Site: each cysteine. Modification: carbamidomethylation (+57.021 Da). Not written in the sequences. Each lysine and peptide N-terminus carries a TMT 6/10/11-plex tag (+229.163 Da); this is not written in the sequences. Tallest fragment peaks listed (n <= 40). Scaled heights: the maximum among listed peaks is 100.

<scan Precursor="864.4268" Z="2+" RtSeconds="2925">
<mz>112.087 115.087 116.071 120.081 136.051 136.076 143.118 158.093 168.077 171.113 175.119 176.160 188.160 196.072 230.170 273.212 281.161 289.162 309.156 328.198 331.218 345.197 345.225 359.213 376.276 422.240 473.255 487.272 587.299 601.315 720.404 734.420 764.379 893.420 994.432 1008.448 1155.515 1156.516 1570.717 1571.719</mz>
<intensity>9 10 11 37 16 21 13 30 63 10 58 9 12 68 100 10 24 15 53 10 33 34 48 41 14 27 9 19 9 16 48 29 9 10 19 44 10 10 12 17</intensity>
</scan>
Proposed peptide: no reliable match
Precursor neutral mass: 1726.839 Da

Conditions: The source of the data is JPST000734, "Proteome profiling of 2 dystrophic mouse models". Species: Mus musculus. Experimental condition: strain: C57BL/6 background; material: tibialis anterior muscle; health: mixed: healthy and Duchenne muscular dystrophy models; multiplexed genotypes: wild type, mdx, mdx52 (3 mice each); fraction: IEF fraction 15. Peptides were generated by digestion with trypsin. For these measurements the instrument was Q Exactive and fragmentation was done by HCD.